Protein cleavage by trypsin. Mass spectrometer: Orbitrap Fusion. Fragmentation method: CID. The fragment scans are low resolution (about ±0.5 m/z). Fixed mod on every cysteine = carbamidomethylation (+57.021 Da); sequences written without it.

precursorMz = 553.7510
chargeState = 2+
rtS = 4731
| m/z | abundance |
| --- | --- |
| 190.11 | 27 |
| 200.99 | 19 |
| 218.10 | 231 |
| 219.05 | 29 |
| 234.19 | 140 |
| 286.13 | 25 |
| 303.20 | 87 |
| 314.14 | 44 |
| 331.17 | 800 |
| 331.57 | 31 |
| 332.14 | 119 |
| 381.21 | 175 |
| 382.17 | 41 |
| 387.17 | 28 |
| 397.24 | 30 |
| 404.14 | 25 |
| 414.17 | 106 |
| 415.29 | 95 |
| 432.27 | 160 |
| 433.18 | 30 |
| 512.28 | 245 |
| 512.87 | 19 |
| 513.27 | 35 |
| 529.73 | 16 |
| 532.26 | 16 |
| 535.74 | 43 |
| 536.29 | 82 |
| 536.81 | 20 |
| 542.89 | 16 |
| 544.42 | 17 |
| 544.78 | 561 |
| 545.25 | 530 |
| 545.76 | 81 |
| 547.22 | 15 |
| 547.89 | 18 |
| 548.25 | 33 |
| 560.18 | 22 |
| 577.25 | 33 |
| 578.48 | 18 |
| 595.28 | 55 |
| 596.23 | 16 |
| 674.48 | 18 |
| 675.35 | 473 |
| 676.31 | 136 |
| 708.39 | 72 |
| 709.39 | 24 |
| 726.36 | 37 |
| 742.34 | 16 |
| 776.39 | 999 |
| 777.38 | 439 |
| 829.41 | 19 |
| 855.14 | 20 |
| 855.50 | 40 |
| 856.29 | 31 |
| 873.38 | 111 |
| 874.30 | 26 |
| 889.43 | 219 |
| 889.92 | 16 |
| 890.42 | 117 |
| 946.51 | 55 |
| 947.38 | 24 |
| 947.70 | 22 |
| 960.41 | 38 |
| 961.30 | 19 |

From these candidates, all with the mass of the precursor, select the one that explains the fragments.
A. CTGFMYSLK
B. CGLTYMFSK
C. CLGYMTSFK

B: CGLTYMFSK. The matched b and y ions number 2 for A, 14 for B and 6 for C.

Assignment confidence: confident, 99%
Fragment annotation:
234.19 y2 +SK
381.21 y3 +F
512.28 y4 +M
675.35 y5 +Y
776.39 y6 +T
889.43 y7 +L
946.51 y8 +G
218.10 b2 +CG
331.17 b3 +L
432.27 b4 +T
595.28 b5 +Y
726.36 b6 +M
873.38 b7 +F
960.41 b8 +S
314.14 b3-NH3
414.17 b4-H2O
577.25 b5-H2O
708.39 b6-H2O
855.50 b7-H2O
190.11 a2
303.20 a3
544.78 precursor-H2O 2+
382.17 y3 13C
433.18 b4 13C
596.23 b5 13C
676.31 y5 13C
709.39 b6-H2O 13C
777.38 y6 13C
874.30 b7 13C
947.38 y8 13C
961.30 b8 13C